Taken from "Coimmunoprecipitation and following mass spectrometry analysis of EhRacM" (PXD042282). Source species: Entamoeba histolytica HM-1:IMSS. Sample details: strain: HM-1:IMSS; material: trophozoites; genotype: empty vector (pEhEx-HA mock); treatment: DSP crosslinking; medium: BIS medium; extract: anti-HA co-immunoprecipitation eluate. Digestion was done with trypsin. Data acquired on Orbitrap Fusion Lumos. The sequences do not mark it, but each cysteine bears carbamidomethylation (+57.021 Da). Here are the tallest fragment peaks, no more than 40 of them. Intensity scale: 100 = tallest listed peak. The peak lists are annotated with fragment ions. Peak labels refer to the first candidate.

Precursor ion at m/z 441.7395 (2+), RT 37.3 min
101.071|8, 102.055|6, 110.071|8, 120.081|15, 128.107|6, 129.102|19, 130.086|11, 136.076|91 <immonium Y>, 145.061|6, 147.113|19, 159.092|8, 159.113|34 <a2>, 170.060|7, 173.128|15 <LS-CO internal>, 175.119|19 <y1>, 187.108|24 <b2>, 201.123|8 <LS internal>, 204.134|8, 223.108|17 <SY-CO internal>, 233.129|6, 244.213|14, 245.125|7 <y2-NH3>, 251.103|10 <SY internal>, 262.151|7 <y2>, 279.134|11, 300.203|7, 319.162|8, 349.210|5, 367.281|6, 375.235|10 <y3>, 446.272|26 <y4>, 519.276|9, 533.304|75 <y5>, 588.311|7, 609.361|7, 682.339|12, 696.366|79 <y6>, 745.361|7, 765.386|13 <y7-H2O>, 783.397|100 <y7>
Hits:
  VSYSALSR: 99%
Intensity explained: 71% | Backbone bonds with an ion: 7 of 7 | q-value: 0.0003 | Protein match: Protein SCAI (EHI_186790, C4LVP6) | Neutral mass: 881.464 Da | Residues the ladder does not order: none